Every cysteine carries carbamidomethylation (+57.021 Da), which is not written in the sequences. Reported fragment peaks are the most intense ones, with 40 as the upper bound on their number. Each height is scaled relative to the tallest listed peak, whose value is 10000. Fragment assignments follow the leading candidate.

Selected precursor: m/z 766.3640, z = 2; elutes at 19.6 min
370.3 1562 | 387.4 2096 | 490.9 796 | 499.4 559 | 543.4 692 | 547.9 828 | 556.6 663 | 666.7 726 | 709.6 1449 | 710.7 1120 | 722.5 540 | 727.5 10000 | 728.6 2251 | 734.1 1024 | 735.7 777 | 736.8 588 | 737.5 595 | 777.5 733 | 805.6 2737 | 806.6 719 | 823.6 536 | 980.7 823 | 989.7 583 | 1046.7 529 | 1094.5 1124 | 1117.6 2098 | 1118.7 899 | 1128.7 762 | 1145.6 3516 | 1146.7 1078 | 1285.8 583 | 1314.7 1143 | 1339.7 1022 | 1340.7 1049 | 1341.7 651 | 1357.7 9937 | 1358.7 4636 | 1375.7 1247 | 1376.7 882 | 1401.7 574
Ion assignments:
m/z 370.3: y3-NH3
m/z 387.4: y3
m/z 499.4: y9(2+)
m/z 543.4: y5
m/z 727.5: y7
m/z 728.6: y7 isotope
m/z 777.5: a7
m/z 805.6: b7
m/z 806.6: b7 isotope
m/z 980.7: y9-NH3
m/z 989.7: b9
m/z 1046.7: b10
m/z 1117.6: a11
m/z 1128.7: b11-NH3
m/z 1145.6: b11
m/z 1146.7: b11 isotope
m/z 1339.7: b13-H2O
m/z 1340.7: b13-NH3
m/z 1341.7: b13-NH3 isotope
m/z 1357.7: b13
m/z 1358.7: b13 isotope
m/z 1401.7: y13-NH3
Peptide call: IYGNSNRPSGVPDR [very strong, 99%]
Mods: none; Theoretical neutral mass: 1530.7539 Da; Share of listed intensity explained: 76%; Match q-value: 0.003; Source protein: Immunoglobulin lambda variable 1-40 (IGLV1-40, P01703); Position in protein: 69-82; Protein's organism: Homo sapiens; Peptide ends: one end was not made by the enzyme

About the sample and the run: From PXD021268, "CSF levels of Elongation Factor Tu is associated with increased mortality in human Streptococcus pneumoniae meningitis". The sample was obtained from Homo sapiens. Sample conditions: material: cerebrospinal fluid; clinical group: pneumococcal meningitis; time: hospital admission, before antibiotics. Enzyme used for proteolysis: trypsin. Run on LTQ Orbitrap, fragmented with CID. Fragment masses are of low resolution, good to about 0.5 m/z.